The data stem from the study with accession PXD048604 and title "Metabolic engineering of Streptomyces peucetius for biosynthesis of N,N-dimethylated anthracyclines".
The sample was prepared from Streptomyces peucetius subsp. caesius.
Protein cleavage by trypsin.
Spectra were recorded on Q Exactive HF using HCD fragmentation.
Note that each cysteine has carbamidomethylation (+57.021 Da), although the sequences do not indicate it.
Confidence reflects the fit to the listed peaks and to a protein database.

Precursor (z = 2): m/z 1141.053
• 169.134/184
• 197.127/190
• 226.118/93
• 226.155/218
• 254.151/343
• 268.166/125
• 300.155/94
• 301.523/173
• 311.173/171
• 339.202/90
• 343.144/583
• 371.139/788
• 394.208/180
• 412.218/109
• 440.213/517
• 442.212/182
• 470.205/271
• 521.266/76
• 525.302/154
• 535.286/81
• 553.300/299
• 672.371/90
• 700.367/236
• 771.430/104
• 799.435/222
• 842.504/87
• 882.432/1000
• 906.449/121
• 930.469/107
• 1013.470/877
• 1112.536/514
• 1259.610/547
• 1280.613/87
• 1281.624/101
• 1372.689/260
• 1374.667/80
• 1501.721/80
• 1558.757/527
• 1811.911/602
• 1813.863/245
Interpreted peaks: y5 = 521.266, y8 = 882.432, y9 = 1013.470, y10 = 1112.536, y11 = 1259.610, y12 = 1372.689, y13 = 1501.721, y14 = 1558.757, y17 = 1811.911, y17^2 = 906.449, b3 = 371.139, b4 = 470.205, a3 = 343.144, a4 = 442.212, int(VP-CO) = 169.134, int(VP) = 197.127, int(VPG) = 254.151, int(GEL) = 300.155, int(PGVG) = 311.173, int(PGVGE) = 440.213, int(PGVGEL) = 553.300
Likeliest peptide: CN(-nh3)LVPGVGELFVMPTYTTSGR (prob. 0.75)